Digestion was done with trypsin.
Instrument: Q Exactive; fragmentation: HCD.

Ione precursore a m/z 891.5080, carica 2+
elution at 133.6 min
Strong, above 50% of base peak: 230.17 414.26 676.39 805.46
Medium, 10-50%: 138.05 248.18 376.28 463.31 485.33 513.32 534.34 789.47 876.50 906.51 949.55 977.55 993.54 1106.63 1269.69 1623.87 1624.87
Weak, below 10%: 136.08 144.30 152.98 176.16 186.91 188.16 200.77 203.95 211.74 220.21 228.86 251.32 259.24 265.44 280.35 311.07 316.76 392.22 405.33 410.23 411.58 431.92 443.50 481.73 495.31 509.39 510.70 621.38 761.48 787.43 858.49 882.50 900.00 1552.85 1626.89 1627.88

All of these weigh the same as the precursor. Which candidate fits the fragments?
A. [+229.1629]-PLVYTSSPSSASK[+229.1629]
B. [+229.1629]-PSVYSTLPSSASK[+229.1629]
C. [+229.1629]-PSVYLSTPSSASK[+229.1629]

Answer: C
Matched b and y ions stand at 6 for A, 11 for B and 15 for C.

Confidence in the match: 99%
Peak labels: 136.08 imm. Y, 230.17 tag ion, 376.28 y1, 414.26 b2, 463.31 y2, 485.33 a3, 495.31 b3-H2O, 513.32 b3, 534.34 y3, 621.38 y4, 676.39 b4, 761.48 a5, 789.47 b5, 805.46 y6, 858.49 b6-H2O, 876.50 b6, 882.50 p-H2O++, 906.51 y7, 949.55 a7, 977.55 b7, 993.54 y8, 1106.63 y9, 1269.69 y10